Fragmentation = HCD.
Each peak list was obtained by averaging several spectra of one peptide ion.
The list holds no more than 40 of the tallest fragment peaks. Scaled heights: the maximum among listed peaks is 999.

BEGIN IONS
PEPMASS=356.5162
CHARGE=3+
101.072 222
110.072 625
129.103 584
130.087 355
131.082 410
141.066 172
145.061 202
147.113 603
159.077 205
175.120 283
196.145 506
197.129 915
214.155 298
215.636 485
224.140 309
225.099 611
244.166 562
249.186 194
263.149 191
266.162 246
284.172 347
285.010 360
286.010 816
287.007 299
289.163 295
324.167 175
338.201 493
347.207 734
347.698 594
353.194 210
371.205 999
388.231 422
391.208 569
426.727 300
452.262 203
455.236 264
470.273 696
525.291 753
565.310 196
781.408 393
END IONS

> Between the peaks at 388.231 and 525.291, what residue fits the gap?
Observed 137.060, residue mass 137.059, matched to histidine (H).

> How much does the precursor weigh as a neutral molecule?
Subtract 1.00728 from the m/z and multiply the result by 3: 1066.527 Da.

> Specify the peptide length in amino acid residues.
11 residues long.

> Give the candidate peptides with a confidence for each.
* ASGAGGQ[Methyl]HVNR (very strong, 99%)

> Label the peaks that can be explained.
110.072 -> Imm-H | 131.082 -> a2 | 141.066 -> b2-H2O | 159.077 -> b2 | 175.120 -> y1 | 263.149 -> y4 2+ | 289.163 -> y2 | 371.205 -> y3-NH3 | 388.231 -> y3 | 391.208 -> y7 2+ | 426.727 -> y8 2+ | 455.236 -> y9 2+ | 525.291 -> y4 | 781.408 -> y7

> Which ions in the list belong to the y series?
y1, y2, y3, y4, y7, y8 and y9.